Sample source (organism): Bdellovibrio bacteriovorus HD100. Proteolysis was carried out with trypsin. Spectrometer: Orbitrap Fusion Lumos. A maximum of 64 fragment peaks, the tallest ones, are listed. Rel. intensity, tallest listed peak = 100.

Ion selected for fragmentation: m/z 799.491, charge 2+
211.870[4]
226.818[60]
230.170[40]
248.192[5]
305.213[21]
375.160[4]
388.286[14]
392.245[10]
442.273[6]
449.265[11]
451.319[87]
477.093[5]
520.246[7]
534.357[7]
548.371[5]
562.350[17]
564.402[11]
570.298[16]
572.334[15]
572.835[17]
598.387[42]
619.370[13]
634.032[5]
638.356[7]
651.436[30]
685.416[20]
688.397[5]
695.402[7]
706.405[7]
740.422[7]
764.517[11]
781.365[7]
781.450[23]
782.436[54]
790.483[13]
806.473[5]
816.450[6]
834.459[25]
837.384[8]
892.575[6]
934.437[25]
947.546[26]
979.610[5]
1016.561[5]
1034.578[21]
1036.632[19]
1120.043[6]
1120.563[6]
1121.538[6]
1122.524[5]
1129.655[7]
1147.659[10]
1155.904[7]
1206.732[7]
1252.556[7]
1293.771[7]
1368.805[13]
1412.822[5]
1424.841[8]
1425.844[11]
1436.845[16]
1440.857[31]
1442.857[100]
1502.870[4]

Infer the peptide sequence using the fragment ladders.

Taking the precursor at m/z 799.491 with its charge of 2+, we get a neutral mass of 1596.967 Da.

y series, reading in from the C-terminus, initial value water plus a proton (19.018):
y1 451.319: +432.301 = K(+304.21)
y2 564.402: +113.083 = L/I
y3 651.436: +87.034 = S
y4 764.517: +113.081 = L/I
y5 892.575: +128.058 = Q
y6 979.610: +87.035 = S
y7 1036.632: +57.022 = G
y9 1206.732: +170.100 = a mass that would fit A + V, or G + L/I
Beyond the last y ion, up to the whole peptide (MH+): 391.24 = S with the terminal +304.21

b series (read from the N-terminus; start 1.007, a proton):
b1 392.245: +391.238 = S with the terminal +304.21
b2 449.265: +57.020 = G
b3 562.350: +113.085 = L/I
b4 619.370: +57.020 = G
b5 706.405: +87.035 = S
b6 834.459: +128.054 = Q
b7 947.546: +113.087 = L/I
b8 1034.578: +87.032 = S
b9 1147.659: +113.081 = L/I
Step from the last b ion to MH+ less water: 432.31 = K(+304.21)

So the match is [TMTpro]-SGLGSQISLK[TMTpro], and its mass works out to 1596.970 Da. These steps cannot tell L from I.

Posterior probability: 99%
Annotated peaks:
305.21,tag ion
392.25,b1
449.27,b2
451.32,y1
534.36,a3
562.35,b3
564.40,y2
619.37,b4
651.44,y3
688.40,b5-H2O
706.41,b5
764.52,y4
790.48,prec-H2O++
816.45,b6-H2O
834.46,b6
892.58,y5
947.55,b7
979.61,y6
1016.56,b8-H2O
1034.58,b8
1036.63,y7
1129.66,b9-H2O
1147.66,b9
1206.73,y9